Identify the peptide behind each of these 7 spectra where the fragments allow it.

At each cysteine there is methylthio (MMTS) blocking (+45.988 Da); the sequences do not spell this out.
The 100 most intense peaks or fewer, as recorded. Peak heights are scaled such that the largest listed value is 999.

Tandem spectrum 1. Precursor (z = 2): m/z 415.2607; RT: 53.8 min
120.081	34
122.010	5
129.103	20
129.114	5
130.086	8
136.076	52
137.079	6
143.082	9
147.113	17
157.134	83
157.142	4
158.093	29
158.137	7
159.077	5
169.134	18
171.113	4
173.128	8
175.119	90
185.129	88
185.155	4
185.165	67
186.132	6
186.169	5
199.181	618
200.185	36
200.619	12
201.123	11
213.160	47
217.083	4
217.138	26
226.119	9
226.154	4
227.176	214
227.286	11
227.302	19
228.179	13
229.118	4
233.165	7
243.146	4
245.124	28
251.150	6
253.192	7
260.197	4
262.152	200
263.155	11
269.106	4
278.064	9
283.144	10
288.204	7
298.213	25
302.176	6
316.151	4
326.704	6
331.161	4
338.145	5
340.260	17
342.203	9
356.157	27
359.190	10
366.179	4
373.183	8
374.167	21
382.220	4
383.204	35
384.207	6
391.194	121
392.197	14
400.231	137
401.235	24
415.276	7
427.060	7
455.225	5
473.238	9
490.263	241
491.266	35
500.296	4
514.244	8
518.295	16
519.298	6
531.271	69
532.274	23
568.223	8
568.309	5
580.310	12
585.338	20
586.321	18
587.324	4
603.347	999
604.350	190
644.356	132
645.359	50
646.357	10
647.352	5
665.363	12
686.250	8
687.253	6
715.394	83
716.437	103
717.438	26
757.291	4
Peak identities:
mz,ion
175.119,y1 +R
262.152,y2 +S
391.194,y3 +E
490.263,y4 +V
603.347,y5 +L
302.176,y5++
716.437,y6 +I
227.176,b2 +LI
340.260,b3 +L
158.093,y1-NH3
245.124,y2-NH3
373.183,y3-H2O
374.167,y3-NH3
473.238,y4-NH3
585.338,y5-H2O
586.321,y5-NH3
199.181,a2
185.165,int LV-CO
201.123,int VE-CO
213.160,int LV
217.083,int ES
229.118,int VE
316.151,int VES
342.203,int LVE
129.114,R immonium
186.169,int LV-CO isotope
200.185,a2 isotope
228.179,b2 isotope
263.155,y2 isotope
392.197,y3 isotope
491.266,y4 isotope
587.324,y5-NH3 isotope
604.350,y5 isotope
717.438,y6 isotope
Possible identities:
1) LILVESR [probable]
Modified residues: none

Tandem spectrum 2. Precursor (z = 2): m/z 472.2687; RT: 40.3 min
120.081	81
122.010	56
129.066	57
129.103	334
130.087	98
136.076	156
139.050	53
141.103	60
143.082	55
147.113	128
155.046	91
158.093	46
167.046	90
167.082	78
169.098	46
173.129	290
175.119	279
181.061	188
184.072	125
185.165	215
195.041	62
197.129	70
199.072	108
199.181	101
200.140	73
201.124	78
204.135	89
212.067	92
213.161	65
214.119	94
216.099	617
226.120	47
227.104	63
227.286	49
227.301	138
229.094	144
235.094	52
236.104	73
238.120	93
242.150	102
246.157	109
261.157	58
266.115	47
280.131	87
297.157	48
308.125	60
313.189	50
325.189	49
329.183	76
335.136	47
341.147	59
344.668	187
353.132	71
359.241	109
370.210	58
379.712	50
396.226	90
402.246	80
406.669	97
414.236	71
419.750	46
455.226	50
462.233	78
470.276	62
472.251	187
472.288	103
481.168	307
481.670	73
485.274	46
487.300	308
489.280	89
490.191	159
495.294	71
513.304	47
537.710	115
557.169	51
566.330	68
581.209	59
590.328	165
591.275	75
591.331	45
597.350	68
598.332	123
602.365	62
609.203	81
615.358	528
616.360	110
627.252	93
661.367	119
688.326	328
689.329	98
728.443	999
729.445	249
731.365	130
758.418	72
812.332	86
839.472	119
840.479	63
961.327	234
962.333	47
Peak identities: no assignments
Possible identities: no confident match

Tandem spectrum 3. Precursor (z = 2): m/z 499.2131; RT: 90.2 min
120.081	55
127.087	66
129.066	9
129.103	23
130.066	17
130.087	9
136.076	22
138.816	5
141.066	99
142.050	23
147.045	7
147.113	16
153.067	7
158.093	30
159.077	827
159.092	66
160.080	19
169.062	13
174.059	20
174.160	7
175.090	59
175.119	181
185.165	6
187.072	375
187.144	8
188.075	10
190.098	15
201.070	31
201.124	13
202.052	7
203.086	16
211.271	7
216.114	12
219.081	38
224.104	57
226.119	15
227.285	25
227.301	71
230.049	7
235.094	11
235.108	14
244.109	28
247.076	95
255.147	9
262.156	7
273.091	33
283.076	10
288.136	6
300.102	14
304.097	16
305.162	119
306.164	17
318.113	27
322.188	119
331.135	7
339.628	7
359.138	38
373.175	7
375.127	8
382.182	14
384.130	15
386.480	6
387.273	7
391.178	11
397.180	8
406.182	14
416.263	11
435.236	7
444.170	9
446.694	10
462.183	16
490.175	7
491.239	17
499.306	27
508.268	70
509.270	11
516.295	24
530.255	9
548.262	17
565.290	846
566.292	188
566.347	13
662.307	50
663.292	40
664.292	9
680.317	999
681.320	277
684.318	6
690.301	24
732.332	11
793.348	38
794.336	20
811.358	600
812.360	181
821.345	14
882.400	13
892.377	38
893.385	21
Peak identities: no assignments
Possible identities: no reliable match

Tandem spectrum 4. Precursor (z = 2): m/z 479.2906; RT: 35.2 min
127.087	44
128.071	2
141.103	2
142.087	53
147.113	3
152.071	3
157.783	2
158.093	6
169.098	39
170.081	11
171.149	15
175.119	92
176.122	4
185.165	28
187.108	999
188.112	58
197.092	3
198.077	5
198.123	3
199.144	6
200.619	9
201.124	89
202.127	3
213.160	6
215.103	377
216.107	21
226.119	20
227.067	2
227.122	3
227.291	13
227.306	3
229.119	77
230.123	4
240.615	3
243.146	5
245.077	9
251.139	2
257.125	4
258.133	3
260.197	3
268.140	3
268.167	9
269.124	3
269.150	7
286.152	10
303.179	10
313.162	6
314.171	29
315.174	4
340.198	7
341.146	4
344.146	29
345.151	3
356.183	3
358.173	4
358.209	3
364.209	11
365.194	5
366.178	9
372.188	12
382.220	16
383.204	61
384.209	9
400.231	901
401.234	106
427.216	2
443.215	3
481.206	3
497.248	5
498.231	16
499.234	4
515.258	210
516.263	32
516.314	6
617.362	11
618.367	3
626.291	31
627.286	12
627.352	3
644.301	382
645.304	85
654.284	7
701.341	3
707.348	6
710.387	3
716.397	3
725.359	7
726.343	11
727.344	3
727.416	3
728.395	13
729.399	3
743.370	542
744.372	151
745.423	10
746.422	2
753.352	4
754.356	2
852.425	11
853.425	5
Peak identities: no assignments
Possible identities: no peptide assigned

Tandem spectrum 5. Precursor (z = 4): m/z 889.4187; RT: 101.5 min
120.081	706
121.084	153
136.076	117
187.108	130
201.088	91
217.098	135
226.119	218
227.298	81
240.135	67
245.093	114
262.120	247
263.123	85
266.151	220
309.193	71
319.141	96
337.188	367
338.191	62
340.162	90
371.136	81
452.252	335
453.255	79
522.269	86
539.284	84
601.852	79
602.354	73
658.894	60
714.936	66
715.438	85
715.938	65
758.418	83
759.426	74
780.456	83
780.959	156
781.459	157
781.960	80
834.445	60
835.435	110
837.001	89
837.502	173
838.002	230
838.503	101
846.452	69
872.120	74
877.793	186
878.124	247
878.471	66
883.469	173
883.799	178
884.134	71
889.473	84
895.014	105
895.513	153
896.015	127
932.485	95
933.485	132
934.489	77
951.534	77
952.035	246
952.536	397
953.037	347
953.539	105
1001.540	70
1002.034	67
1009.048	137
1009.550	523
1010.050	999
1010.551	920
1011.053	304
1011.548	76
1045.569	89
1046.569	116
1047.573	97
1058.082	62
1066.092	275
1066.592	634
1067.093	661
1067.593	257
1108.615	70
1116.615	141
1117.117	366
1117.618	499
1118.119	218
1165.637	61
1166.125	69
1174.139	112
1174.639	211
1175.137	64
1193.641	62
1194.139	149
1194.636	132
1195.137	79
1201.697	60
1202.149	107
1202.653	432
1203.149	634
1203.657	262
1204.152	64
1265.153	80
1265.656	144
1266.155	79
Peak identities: no assignments
Possible identities: none found

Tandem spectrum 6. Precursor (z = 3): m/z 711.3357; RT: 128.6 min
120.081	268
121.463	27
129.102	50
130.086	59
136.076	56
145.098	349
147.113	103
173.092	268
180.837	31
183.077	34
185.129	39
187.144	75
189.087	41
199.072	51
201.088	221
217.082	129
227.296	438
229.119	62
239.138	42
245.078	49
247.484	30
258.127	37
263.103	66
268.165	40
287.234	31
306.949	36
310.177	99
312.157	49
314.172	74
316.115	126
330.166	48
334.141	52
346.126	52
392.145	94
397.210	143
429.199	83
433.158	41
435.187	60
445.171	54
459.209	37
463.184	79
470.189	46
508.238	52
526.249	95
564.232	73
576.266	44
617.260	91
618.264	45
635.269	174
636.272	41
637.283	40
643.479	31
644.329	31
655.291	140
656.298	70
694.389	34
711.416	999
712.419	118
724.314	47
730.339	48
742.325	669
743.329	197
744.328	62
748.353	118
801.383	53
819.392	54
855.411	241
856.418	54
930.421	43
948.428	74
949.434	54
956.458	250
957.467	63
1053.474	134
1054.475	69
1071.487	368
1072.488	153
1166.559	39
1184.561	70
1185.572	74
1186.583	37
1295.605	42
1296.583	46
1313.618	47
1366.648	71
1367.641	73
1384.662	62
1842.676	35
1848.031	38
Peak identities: no assignments
Possible identities: unknown

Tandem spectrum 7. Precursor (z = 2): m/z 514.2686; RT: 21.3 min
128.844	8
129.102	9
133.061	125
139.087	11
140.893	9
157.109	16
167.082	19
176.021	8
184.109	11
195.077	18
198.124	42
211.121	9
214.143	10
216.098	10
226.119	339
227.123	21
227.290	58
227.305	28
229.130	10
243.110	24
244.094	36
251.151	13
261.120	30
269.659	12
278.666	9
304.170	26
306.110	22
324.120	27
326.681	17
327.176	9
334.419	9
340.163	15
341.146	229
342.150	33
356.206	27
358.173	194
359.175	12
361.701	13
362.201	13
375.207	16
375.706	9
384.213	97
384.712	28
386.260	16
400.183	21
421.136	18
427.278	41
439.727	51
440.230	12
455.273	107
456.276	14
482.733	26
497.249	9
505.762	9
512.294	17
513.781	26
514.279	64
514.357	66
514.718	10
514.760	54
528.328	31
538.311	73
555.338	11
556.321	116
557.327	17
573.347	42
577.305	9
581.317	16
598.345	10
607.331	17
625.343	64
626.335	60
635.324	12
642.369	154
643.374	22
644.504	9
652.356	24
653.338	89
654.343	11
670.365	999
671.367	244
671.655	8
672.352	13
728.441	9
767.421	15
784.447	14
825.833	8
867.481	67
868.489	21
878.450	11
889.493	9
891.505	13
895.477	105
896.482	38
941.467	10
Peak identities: no assignments
Possible identities: no confident match

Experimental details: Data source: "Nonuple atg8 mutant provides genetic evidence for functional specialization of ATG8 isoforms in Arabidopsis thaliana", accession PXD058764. Material from Arabidopsis thaliana was analysed. The sample: strain: Col-0; material: seedlings, 7-day-old; extract: streptavidin pull-down of biotinylated proteins, on-bead trypsin digest. The proteins were cleaved with trypsin. Which instrument and fragmentation? Orbitrap Exploris 480 and HCD.